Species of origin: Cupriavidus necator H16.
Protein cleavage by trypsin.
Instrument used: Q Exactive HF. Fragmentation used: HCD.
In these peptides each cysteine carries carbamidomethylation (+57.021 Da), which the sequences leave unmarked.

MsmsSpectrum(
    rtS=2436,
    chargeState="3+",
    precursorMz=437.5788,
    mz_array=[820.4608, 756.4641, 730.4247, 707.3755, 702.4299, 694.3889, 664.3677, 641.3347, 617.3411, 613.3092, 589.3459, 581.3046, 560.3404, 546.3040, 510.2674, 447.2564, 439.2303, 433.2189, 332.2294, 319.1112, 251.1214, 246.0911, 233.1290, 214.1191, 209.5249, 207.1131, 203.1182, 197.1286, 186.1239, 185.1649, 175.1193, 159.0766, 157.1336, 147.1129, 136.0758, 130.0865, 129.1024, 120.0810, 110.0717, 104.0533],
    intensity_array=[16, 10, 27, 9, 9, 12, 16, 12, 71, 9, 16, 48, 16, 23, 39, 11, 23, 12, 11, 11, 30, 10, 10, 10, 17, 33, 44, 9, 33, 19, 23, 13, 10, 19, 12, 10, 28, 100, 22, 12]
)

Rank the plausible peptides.
RFELALAATYR (firm, 99%)

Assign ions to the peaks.
F immonium	120.0810
Y immonium	136.0758
y1+	175.1193
b3+	433.2189
y3+	439.2303
y4+	510.2674
b4+	546.3040
y5+	581.3046
a5+	589.3459
b5+	617.3411
y6+	694.3889
a6+	702.4299
b6+	730.4247

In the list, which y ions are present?
y1, y3, y4, y5 and y6.